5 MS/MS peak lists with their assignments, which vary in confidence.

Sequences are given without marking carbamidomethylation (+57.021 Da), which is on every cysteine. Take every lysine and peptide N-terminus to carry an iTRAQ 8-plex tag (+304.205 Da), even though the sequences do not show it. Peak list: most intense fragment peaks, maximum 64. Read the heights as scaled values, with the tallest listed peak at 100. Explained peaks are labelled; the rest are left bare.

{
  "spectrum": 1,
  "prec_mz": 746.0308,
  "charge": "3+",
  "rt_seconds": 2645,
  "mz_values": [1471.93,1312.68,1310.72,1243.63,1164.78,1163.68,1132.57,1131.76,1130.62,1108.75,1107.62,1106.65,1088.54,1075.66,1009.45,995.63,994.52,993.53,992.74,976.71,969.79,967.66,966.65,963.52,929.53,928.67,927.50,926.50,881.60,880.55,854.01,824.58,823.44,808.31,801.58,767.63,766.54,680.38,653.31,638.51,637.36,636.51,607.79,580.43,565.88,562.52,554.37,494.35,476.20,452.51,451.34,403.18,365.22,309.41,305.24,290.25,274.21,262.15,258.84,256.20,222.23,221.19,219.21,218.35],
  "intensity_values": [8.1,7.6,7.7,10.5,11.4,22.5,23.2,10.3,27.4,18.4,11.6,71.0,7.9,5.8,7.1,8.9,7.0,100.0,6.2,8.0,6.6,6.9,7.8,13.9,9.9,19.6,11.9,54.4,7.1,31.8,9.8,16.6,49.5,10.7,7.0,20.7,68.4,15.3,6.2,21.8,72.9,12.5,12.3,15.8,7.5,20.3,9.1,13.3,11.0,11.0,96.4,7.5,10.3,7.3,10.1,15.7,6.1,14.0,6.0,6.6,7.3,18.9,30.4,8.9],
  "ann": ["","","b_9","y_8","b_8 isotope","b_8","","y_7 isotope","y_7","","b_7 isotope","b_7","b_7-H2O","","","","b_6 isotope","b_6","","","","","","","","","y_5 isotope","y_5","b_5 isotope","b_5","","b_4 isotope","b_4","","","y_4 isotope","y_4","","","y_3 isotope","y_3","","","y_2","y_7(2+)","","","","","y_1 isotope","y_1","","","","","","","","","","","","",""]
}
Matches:
#1 GW(diox)DQGLLGM(ox)CEGEK, 85%
Stretches of unproven order: G1-Q4

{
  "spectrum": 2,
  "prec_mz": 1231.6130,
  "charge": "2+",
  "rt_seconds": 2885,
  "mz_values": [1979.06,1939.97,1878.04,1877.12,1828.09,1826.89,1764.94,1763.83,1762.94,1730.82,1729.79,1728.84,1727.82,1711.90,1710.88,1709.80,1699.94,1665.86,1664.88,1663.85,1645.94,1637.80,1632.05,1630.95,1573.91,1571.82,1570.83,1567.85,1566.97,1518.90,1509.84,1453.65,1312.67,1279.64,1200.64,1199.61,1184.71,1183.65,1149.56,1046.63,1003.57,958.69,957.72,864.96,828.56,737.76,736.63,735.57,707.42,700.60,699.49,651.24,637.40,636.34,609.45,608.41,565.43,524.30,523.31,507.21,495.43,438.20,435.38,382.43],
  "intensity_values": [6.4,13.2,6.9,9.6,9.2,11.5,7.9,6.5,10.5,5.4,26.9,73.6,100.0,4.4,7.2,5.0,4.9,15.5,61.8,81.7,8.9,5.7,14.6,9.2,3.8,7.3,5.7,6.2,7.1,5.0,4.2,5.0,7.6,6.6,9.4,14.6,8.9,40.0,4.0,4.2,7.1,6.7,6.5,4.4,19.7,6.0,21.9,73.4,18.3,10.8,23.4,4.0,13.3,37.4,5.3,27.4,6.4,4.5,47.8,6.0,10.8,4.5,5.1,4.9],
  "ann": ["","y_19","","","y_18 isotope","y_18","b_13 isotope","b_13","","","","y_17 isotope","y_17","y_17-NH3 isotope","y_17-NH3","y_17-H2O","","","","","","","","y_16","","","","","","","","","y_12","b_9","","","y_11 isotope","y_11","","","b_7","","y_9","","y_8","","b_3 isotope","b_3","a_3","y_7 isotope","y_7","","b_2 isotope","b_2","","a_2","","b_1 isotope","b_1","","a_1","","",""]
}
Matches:
#1 W(diox)IVPGGGM(ox)EPEEEPSVAAVR, 85%
Stretches of unproven order: P10-E11, P14-R20

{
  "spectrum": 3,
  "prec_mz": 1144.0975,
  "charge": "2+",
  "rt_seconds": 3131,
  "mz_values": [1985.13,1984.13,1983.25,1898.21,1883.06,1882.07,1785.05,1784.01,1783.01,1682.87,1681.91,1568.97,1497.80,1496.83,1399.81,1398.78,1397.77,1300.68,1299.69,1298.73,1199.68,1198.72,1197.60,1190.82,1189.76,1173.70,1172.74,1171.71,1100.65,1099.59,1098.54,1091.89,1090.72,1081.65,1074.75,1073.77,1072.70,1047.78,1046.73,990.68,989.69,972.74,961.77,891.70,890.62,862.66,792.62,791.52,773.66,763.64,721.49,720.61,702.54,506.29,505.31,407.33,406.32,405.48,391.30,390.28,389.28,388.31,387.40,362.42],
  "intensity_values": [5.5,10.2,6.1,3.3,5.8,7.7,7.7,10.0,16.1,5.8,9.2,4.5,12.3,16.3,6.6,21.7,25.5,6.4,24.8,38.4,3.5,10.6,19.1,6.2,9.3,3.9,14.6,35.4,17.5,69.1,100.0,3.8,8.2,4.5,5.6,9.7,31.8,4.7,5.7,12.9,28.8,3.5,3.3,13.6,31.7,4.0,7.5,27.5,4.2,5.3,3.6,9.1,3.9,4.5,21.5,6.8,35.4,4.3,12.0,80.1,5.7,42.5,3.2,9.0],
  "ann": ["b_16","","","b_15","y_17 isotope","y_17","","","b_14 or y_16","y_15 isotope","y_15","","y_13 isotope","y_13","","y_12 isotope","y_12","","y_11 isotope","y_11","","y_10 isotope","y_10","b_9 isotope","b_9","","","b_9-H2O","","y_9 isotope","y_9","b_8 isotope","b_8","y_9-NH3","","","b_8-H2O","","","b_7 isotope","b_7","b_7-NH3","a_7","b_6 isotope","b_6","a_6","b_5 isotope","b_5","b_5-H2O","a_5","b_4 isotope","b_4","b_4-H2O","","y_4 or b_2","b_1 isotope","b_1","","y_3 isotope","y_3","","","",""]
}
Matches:
#1 TVTNAVVTVPAYFN(deam)DSQR, 75%
#2 TVTNAVVTVPAYFNDSQ(deam)R, 10%
The site of the modification is ambiguous.

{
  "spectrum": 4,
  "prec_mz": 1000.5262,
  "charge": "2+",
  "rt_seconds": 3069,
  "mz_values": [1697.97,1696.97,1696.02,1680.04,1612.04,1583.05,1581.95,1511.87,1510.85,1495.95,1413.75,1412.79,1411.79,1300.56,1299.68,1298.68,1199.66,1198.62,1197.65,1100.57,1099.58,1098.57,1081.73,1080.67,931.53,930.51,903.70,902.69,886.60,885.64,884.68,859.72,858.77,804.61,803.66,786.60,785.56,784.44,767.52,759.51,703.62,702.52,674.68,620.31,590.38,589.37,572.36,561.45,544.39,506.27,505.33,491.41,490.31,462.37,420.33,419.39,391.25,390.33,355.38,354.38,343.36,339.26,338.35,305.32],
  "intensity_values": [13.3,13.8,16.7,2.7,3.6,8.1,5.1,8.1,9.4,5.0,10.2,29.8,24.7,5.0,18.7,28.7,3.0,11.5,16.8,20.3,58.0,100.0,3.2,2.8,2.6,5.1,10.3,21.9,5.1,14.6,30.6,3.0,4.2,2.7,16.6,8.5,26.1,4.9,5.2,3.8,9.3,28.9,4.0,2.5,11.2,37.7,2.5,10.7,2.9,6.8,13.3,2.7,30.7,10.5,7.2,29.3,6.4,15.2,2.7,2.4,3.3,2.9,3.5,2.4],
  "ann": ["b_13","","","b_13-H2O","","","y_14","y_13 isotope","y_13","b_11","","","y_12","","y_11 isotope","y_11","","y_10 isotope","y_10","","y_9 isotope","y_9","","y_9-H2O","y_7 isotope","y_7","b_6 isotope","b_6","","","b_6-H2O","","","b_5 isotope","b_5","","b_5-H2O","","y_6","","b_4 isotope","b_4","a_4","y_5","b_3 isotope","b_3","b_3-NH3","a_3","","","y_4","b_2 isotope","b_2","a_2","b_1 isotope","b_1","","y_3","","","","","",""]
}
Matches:
#1 NAVITVPAYFN(deam)DSQR, 98%
Stretches of unproven order: P7-A8, Q14-R15

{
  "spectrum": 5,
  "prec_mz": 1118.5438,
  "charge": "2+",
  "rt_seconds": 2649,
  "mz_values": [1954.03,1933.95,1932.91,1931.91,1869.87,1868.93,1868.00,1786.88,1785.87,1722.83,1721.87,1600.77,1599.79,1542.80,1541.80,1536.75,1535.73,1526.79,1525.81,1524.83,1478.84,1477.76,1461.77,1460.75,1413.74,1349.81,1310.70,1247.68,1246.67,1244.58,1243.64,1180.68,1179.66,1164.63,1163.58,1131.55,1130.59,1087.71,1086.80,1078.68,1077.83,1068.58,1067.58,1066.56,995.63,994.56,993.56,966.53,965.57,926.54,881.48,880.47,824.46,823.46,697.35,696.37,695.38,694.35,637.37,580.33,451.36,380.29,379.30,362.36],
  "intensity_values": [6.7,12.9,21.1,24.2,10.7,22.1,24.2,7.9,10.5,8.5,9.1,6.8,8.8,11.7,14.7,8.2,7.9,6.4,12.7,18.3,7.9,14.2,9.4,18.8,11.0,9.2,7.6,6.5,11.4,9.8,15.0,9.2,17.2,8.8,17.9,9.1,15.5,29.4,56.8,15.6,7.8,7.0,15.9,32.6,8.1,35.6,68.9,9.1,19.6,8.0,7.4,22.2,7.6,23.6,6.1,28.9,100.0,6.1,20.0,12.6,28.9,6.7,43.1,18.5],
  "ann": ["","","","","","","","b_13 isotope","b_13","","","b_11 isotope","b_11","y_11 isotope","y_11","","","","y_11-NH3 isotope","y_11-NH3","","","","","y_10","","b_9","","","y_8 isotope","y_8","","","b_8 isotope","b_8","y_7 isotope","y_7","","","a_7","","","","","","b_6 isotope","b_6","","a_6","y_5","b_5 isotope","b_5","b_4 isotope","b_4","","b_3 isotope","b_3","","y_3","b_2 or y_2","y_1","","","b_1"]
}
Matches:
#1 GW(diox)DQGLLGM(ox)CEGEK, 85%
Stretches of unproven order: W2-D3, C10-E11, G12-E13

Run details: Species: Rattus rattus. Proteolysis: trypsin. MS instrument: LTQ Orbitrap Velos | fragmentation: CID. Low-resolution MS/MS; allow 0.5 m/z on fragment masses.